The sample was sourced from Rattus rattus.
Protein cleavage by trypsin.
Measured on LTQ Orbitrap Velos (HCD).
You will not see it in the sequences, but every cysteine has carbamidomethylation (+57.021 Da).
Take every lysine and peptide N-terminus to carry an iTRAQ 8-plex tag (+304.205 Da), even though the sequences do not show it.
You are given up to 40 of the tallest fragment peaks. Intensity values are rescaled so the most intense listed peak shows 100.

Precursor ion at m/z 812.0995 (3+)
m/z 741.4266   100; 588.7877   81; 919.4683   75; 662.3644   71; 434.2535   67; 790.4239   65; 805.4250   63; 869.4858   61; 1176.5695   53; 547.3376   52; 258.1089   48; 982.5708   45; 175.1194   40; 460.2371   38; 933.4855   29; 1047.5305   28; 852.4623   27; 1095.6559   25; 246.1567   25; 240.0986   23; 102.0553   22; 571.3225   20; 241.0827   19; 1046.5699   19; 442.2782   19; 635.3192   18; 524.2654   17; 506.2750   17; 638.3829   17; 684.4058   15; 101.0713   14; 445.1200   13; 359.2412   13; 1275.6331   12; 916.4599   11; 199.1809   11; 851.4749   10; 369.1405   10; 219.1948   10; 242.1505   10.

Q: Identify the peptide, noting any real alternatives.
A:
- ELDQEQEVLLQGLEM(ox)IAR 99%

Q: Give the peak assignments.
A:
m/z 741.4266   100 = y7-CH4SO; 588.7877   81 = n/a; 919.4683   75 = b5; 662.3644   71 = b3; 434.2535   67 = b1; 790.4239   65 = b4; 805.4250   63 = y7; 869.4858   61 = y8-CH4SO; 1176.5695   53 = b7; 547.3376   52 = b2; 258.1089   48 = int QE; 982.5708   45 = y9-CH4SO; 175.1194   40 = y1; 460.2371   38 = n/a; 933.4855   29 = y8; 1047.5305   28 = b6; 852.4623   27 = n/a; 1095.6559   25 = y10-CH4SO; 246.1567   25 = y2; 240.0986   23 = int QE-H2O; 102.0553   22 = immonium E; 571.3225   20 = y10-H2O^2; 241.0827   19 = n/a; 1046.5699   19 = y9; 442.2782   19 = y4-CH4SO; 635.3192   18 = y5; 524.2654   17 = n/a; 506.2750   17 = y4; 638.3829   17 = n/a; 684.4058   15 = y6-CH4SO; 101.0713   14 = immonium Q; 445.1200   13 = n/a; 359.2412   13 = y3; 1275.6331   12 = b8; 916.4599   11 = y8-NH3; 199.1809   11 = n/a; 851.4749   10 = n/a; 369.1405   10 = n/a; 219.1948   10 = n/a; 242.1505   10 = int LQ.

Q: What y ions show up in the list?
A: y1, y2, y3, y4, y5, y7, y8 and y9.

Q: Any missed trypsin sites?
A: No site was missed.